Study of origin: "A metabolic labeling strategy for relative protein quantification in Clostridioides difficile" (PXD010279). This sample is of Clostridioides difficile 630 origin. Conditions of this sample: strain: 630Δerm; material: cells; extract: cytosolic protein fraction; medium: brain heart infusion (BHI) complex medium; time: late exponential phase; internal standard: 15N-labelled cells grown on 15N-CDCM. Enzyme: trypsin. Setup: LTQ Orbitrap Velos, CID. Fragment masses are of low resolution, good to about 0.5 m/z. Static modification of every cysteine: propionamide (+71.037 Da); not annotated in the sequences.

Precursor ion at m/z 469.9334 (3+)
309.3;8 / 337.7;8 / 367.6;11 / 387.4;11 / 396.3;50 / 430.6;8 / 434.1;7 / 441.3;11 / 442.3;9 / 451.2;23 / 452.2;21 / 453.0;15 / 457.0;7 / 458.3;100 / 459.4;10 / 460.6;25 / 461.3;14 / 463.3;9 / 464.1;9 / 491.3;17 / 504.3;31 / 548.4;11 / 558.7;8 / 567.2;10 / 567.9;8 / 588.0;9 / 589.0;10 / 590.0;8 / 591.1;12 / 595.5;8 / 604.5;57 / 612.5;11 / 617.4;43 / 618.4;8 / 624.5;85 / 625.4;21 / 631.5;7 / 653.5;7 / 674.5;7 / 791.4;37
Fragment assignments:
m/z 434.1: y4+
m/z 548.4: y5+
m/z 367.6: y7++
m/z 791.4: y8+
m/z 396.3: y8++
m/z 591.1: y11++
m/z 504.3: b4+
m/z 617.4: b5+
m/z 309.3: b5++
m/z 674.5: b6+
m/z 337.7: b6++
m/z 430.6: b8++
m/z 588.0: b11++
m/z 464.1: parent-H2O+++
m/z 618.4: b5+ isotope
Peptide candidates:
  KVYLIGGENSLSK | uncertain
  KVYLIGGENSISK | uncertain
The sequence fits with Ile and with Leu.
Observed mass: 1406.778 Da